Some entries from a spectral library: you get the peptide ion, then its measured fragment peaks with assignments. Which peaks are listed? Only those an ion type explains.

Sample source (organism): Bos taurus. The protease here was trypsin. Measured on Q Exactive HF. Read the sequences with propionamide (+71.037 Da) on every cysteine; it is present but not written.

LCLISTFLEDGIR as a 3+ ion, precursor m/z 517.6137
120.081 100 imm. F
175.120 23 y1
233.165 7 internal-FL-28
261.157 7 internal-FL
288.137 11 b2
288.201 8 y2
345.225 44 y3
390.198 6 internal-FLE
401.223 15 b3
460.250 35 y4
571.290 14 y5-18
589.293 57 y5
684.377 6 b6-18
702.381 33 b6
831.421 13 y7-18
849.440 7 b7
Est. probability: 0.99

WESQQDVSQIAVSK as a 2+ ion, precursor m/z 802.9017
129.103 27 y1-18
147.113 28 y1
159.092 57 imm. W
234.145 100 y2
244.091 12 internal-QD
288.135 34 a2
316.130 54 b2
333.213 39 y3
404.251 62 y4
517.336 13 y5
732.423 75 y7
831.495 26 y8
946.518 38 y9
1074.579 35 y10
Est. probability: 0.99

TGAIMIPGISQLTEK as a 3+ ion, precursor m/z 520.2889
129.102 27 y1-18
147.113 20 y1
159.076 23 b2
230.114 40 b3
258.145 14 y2-18
268.167 14 internal-IPG
315.203 30 a4
343.197 47 b4
377.203 22 y3
446.243 29 a5
456.224 24 b5-18
474.239 54 b5
486.772 100 y9^2+
490.286 21 y4
705.377 85 y6
818.456 13 y7
875.480 54 y8
972.534 57 y9
Est. probability: 0.99

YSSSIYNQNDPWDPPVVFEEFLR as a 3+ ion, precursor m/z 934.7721
197.129 5 internal-PV
213.087 3 internal-DP
243.109 4 internal-NQ
251.103 5 b2
256.144 4 internal-PW-28
284.139 4 internal-PW
294.182 8 internal-PPV
296.197 3 internal-PVV
358.139 4 internal-QND
393.250 5 internal-PPVV
399.166 25 internal-DPW
407.157 5 b4-18
435.270 4 y3
472.177 8 internal-NQND
510.254 5 a5
514.191 3 internal-DPWD
520.238 6 b5-18
538.246 3 b5
564.312 5 y4
568.309 9 y9^2+
616.837 100 y10^2+
693.363 6 y5
840.424 24 y6
939.489 23 y7
1038.568 8 y8
1135.616 36 y9
1232.667 72 y10
1347.697 9 y11
1570.632 4 b13
1630.836 3 y13
Est. probability: 0.99